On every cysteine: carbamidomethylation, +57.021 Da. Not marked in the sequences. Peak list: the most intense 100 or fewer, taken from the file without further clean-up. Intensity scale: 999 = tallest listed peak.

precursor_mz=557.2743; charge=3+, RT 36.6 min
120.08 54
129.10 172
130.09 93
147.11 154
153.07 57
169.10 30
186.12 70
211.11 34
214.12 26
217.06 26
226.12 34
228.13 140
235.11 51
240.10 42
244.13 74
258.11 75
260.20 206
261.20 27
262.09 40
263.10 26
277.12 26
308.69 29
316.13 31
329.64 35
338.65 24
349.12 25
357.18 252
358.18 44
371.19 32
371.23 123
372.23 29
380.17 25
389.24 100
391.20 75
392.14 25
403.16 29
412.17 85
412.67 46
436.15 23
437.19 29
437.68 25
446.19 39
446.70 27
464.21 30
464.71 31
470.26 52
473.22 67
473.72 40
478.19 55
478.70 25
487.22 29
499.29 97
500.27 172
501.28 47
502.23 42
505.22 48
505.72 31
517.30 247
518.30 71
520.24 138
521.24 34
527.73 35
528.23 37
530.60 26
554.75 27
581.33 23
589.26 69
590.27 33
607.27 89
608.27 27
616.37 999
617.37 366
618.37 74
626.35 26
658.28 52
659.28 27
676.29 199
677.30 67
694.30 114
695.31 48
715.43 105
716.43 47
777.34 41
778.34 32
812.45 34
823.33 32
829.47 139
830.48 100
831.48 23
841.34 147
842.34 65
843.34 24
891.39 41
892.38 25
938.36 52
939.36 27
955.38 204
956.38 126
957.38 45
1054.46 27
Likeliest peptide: KDFESSM[+15.9949]NVVQEIK (99%)
Calculated monoisotopic mass: 1668.8029 Da | Precursor error: -1.1 ppm | Matched intensity: 88% | From protein: Protein associated with UVRAG as autophagy enhancer (RUBCNL, Q9H714) | Position in protein: 382-395 | Observed mass: 1668.801 Da | Residues whose order the peaks leave open: K1-D2
Matched peaks: 120.08 F immonium; 129.10 y1-H2O; 130.09 y1-NH3; 147.11 y1; 186.12 int(NV-CO); 214.12 int(NV); 226.12 b2-H2O; 228.13 int(VQ); 235.11 int(DF-CO); 240.10 int(QE-H2O); 244.13 b2; 258.11 int(QE); 260.20 y2; 261.20 y2+i; 262.09 int(M[+15.9949]N); 263.10 int(DF); 277.12 int(FE); 308.69 y5^2; 338.65 b6-H2O^2; 349.12 int(SM[+15.9949]N); 357.18 int(VQE); 358.18 int(VQE)+i; 371.19 int(QEI); 371.23 y3-H2O; 372.23 y3-H2O+i; 389.24 y3; 391.20 b3; 392.14 int(DFE); 412.17 b7-H2O^2; 412.67 b7-H2O^2+i; 436.15 int(SSM[+15.9949]N); 470.26 int(VQEI); 478.19 b8^2; 478.70 b8^2+i; 499.29 y4-H2O; 500.27 y4-NH3; 501.28 y4-NH3+i; 502.23 b4-H2O; 517.30 y4; 518.30 y4+i; 520.24 b4; 521.24 b4+i; 527.73 b9^2; 528.23 b9^2+i; 589.26 b5-H2O; 590.27 b5-H2O+i; 607.27 b5; 608.27 b5+i; 616.37 y5; 617.37 y5+i; 618.37 y5+2i; 676.29 b6-H2O; 677.30 b6-H2O+i; 694.30 b6; 695.31 b6+i; 715.43 y6; 716.43 y6+i; 777.34 b7-CH4SO; 778.34 b7-CH4SO+i; 812.45 y7-NH3; 823.33 b7-H2O; 829.47 y7; 830.48 y7+i; 831.48 y7+2i; 841.34 b7; 842.34 b7+i; 843.34 b7+2i; 938.36 b8-NH3; 939.36 b8-NH3+i; 955.38 b8; 956.38 b8+i; 957.38 b8+2i; 1054.46 b9

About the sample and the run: Organism: Homo sapiens. The enzyme used for digestion was trypsin. Note that fragmentation was by HCD.